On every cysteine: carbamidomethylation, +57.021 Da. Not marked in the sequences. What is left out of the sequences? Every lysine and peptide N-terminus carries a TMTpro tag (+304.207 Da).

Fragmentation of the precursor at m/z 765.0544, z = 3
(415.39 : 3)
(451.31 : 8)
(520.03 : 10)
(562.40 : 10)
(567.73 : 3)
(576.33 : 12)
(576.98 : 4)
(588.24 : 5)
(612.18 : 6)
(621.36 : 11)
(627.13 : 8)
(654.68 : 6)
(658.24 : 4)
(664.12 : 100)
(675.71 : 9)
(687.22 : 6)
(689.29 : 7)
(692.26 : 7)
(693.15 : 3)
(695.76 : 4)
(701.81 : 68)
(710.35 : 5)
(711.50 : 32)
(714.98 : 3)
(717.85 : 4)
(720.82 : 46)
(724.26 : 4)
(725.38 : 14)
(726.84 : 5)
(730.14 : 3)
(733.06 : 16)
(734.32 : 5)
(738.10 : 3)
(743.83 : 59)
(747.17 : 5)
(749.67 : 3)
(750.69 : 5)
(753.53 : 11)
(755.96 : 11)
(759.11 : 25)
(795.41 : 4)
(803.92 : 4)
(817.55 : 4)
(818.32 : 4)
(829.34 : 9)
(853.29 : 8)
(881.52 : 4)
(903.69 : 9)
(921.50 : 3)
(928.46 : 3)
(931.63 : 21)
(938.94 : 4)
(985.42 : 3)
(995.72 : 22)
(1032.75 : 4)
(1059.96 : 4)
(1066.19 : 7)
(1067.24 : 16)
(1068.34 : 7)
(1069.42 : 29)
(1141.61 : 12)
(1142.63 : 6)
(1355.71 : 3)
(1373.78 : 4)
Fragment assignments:
| m/z | ion |
|---|---|
| 692.26 | y5 |
| 829.34 | y6 |
| 928.46 | y7 |
| 921.50 | y15++ |
| 562.40 | b7++ |
| 627.13 | b8++ |
| 733.06 | b10++ |
| 938.94 | b13++ |
| 995.72 | b14++ |
| 1059.96 | b15++ |
| 759.11 | p-H2O+++ |
| 693.15 | y5 isotope |
Best match: M[+15.9949]TNLTELELVHCDLER, high
PTMs: oxidation on M1 | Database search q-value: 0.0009 | Observed mass: 2292.141 Da | Stretches of unproven order: T2-L7, C12-D13

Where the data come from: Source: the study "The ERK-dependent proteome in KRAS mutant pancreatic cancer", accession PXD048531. Material from Homo sapiens was analysed. Proteolysis: trypsin. How were the spectra acquired? On Orbitrap Fusion Lumos, using CID. Fragment m/z values are accurate only to about 0.5.